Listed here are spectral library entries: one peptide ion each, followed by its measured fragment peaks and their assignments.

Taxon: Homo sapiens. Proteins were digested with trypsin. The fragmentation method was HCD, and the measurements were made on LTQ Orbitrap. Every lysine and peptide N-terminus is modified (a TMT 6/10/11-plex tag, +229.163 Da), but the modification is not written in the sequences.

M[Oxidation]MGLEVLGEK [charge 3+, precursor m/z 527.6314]
[110.0713, 108];
[120.0808, 68];
[136.0758, 59];
[143.1183, 39] "int GL-CO";
[159.0764, 22];
[171.1132, 52] "int GL";
[171.3521, 19];
[175.1192, 28];
[175.1565, 37];
[183.1131, 43];
[185.1653, 33] "int VL-CO";
[188.1595, 24];
[201.1233, 24];
[213.1590, 22] "int VL";
[216.6279, 66];
[230.1705, 323] "cleaved tag";
[240.6290, 20];
[244.1579, 27] "y2-H2O^2+";
[248.1810, 73];
[283.1375, 103];
[313.2069, 31];
[315.2607, 23];
[343.2541, 29];
[358.2287, 19];
[359.2135, 27];
[376.2452, 22];
[376.2760, 358] "y1";
[377.2064, 144] "b1";
[386.2790, 23];
[400.2773, 20];
[414.2923, 39];
[435.8133, 27];
[444.2486, 36] "b2-CH4SO";
[444.3046, 25];
[471.3335, 24];
[472.2967, 31];
[487.3073, 35] "y2-H2O";
[501.2692, 145] "b3-CH4SO";
[505.3185, 165] "y2";
[508.2467, 66] "b2";
[561.3392, 33];
[562.2830, 33];
[562.3403, 999] "y3";
[562.3980, 21];
[565.2676, 308] "b3";
[586.3586, 87];
[613.3557, 20];
[614.3536, 212] "b4-CH4SO";
[650.3573, 53] "a4";
[675.4244, 193] "y4";
[678.3512, 245] "b4";
[678.4169, 26];
[699.4137, 25];
[715.4007, 160];
[743.3109, 21];
[743.3961, 567] "b5-CH4SO";
[774.4931, 39] "y5";
[779.4005, 46] "a5";
[806.3900, 27];
[807.3942, 593] "b5";
[814.4716, 53];
[842.4639, 95] "b6-CH4SO";
[878.4688, 26] "a6";
[906.4644, 85] "b6"
Estimated confidence: very high, 98%

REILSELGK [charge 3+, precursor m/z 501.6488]
[110.0714, 50];
[189.0871, 46] "int SE-CO";
[193.6398, 85] "b1^2+";
[215.1392, 39];
[217.0823, 56] "int SE";
[222.1573, 33];
[230.1705, 304] "cleaved tag";
[244.1636, 300];
[257.6689, 31];
[258.1610, 328] "b2^2+";
[275.1721, 51];
[278.1817, 33];
[279.1792, 52];
[292.1927, 51];
[300.7056, 110];
[314.2113, 65];
[314.7027, 102] "b3^2+";
[344.2494, 64];
[357.2477, 263];
[369.2444, 36];
[371.2456, 97] "b4^2+";
[376.2756, 146] "y1";
[386.2714, 49] "b1";
[400.7639, 124];
[405.7561, 50] "b5-H2O^2+";
[414.7610, 136] "b5^2+";
[432.2959, 41];
[433.2978, 999] "y2";
[456.2792, 45];
[465.2855, 367];
[470.2811, 50] "b6-H2O^2+";
[479.2828, 294] "b6^2+";
[498.2881, 281] "b2-NH3";
[515.3154, 63] "b2";
[546.3822, 447] "y3";
[564.3333, 34] "b8^2+";
[573.3427, 69];
[583.3767, 63];
[600.4041, 54] "a3";
[611.3718, 298] "b3-NH3";
[628.3969, 41] "b3";
[637.3875, 42];
[657.4144, 51] "y4-H2O";
[664.3943, 36];
[672.9083, 101];
[673.4073, 189];
[674.9103, 124];
[675.4219, 142] "y4";
[713.4867, 57] "a4";
[724.4586, 141] "b4-NH3";
[741.4797, 68] "b4";
[744.4483, 37] "y5-H2O";
[762.4562, 175] "y5";
[793.4736, 70];
[800.5207, 31] "a5";
[810.5020, 53] "b5-H2O";
[811.4897, 108] "b5-NH3";
[828.5123, 47] "b5";
[929.5643, 159] "a6";
[940.5300, 93] "b6-NH3";
[957.5593, 180] "b6";
[1042.6501, 43];
[1127.6619, 38] "b8";
[1145.6738, 31]
Estimated confidence: very high, 99%

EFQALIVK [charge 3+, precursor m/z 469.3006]
[110.0713, 599];
[120.0808, 549] "immonium F";
[125.0711, 123];
[136.0756, 201];
[153.0660, 156];
[158.0923, 56];
[159.0766, 59];
[171.0761, 144];
[173.1498, 62];
[175.1194, 93];
[175.1564, 84];
[185.1653, 55];
[188.1599, 50];
[199.1811, 60];
[210.0883, 50];
[225.6503, 97];
[228.0983, 78];
[230.1705, 781] "cleaved tag";
[248.1810, 136];
[301.2070, 52];
[301.6787, 60];
[303.2226, 53];
[315.6762, 89];
[317.6738, 69];
[331.2180, 387] "a1";
[337.1798, 65];
[338.1878, 50];
[343.2557, 60];
[348.2236, 59];
[358.2298, 95];
[359.2130, 249] "b1";
[364.1846, 55];
[376.2761, 853] "y1";
[377.2398, 85];
[386.2595, 75];
[392.6968, 96];
[400.2762, 67];
[450.2930, 97];
[459.2408, 64];
[464.2695, 146];
[471.3132, 85];
[473.2919, 86];
[475.3442, 999] "y2";
[478.2864, 671] "a2";
[495.3141, 113];
[506.2805, 427] "b2";
[517.3018, 60];
[523.3083, 348];
[564.3341, 123];
[577.3552, 57];
[586.3773, 110];
[588.4274, 399] "y3";
[592.3294, 699];
[606.3455, 176] "a3";
[634.3402, 972] "b3";
[665.3818, 110];
[675.3680, 117];
[677.3804, 216] "a4";
[693.3764, 133];
[701.5135, 58] "y4";
[705.3770, 782] "b4";
[762.3937, 51];
[790.4668, 60] "a5";
[818.4645, 152] "b5"
Estimated confidence: very high, 99%

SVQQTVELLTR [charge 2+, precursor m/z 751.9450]
[110.0713, 464];
[112.0870, 67] "immonium R-NH3";
[115.0865, 53];
[116.0706, 58];
[120.0809, 136];
[136.0758, 282];
[158.0924, 89] "y1-NH3";
[173.1499, 56];
[175.1190, 504] "y1";
[175.1563, 80];
[186.1529, 50];
[188.1597, 130];
[201.1238, 48] "int TV";
[207.1241, 51];
[215.1394, 60] "int LT";
[229.1184, 47] "int VE";
[230.1704, 999] "cleaved tag";
[248.1810, 213];
[259.1404, 133] "y2-NH3";
[276.1668, 78] "y2";
[289.2074, 124] "a1";
[315.2593, 45];
[317.2023, 339] "b1";
[336.6971, 50];
[343.2545, 60];
[358.2291, 79];
[372.2239, 48] "y3-NH3";
[376.2763, 207];
[378.2162, 159];
[387.2228, 89];
[388.2758, 119] "a2";
[389.2509, 67] "y3";
[416.2711, 195] "b2";
[427.7508, 104];
[466.8011, 52];
[489.3612, 66];
[502.3353, 205] "y4";
[516.3347, 53] "a3";
[544.3296, 284] "b3";
[631.3844, 49] "y5";
[644.3945, 47] "a4";
[672.3875, 182] "b4";
[694.3924, 53];
[714.3643, 76];
[730.4439, 82] "y6";
[742.9363, 49] "precursor-H2O^2+";
[743.4359, 66] "precursor-H2O^2+ 13C";
[755.4255, 93] "b5-H2O";
[773.4367, 268] "b5";
[779.9247, 50];
[831.4944, 81] "y7";
[846.4974, 80];
[872.5051, 119] "b6";
[959.5556, 100] "y8";
[1001.5473, 344] "b7";
[1070.5928, 52] "y9-NH3";
[1087.6122, 160] "y9";
[1114.6318, 100] "b8";
[1186.6781, 110] "y10";
[1273.7141, 156];
[1327.7336, 48];
[1328.7339, 78];
[1344.7472, 173];
[1345.7515, 449]
Estimated confidence: very high, 99%